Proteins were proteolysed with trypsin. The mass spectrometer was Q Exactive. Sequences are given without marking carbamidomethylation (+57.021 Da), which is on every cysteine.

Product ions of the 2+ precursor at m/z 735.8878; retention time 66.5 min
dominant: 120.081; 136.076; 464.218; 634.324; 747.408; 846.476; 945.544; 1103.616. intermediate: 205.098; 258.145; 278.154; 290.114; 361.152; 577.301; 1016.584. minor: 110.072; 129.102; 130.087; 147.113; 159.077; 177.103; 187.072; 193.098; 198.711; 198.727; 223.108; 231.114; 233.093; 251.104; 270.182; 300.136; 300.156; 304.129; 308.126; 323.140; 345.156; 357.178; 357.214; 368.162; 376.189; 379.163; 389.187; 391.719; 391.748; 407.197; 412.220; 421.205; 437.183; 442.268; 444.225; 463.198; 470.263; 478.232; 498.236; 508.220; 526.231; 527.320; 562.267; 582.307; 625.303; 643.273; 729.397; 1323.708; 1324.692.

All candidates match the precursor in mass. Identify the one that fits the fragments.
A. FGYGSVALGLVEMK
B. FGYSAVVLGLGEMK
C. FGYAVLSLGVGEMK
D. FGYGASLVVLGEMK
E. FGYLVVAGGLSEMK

B.

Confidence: near certain
Fragment ions:
m/z 147.11: y(1)
m/z 278.15: y(2)
m/z 407.20: y(3)
m/z 464.22: y(4)
m/z 577.30: y(5)
m/z 634.32: y(6)
m/z 747.41: y(7)
m/z 846.48: y(8)
m/z 945.54: y(9)
m/z 1016.58: y(10)
m/z 1103.62: y(11)
m/z 1323.71: y(13)
m/z 205.10: b(2)
m/z 368.16: b(3)
m/z 526.23: b(5)
m/z 625.30: b(6)
m/z 129.10: y(1)-H2O
m/z 130.09: y(1)-NH3
m/z 389.19: y(3)-H2O
m/z 729.40: y(7)-H2O
m/z 437.18: b(4)-H2O
m/z 508.22: b(5)-H2O
m/z 177.10: a(2)
m/z 498.24: a(5)
m/z 159.08: SA internal
m/z 187.07: GE internal
m/z 223.11: YS-CO internal
m/z 233.09: YS-H2O internal
m/z 251.10: YS internal
m/z 258.15: SAV internal
m/z 270.18: AVV internal
m/z 290.11: GYS-H2O internal
m/z 300.16: LGE internal
m/z 308.13: GYS internal
m/z 357.18: GLGE internal
m/z 357.21: SAVV internal
m/z 379.16: GYSA internal
m/z 120.08: immonium F
m/z 136.08: immonium Y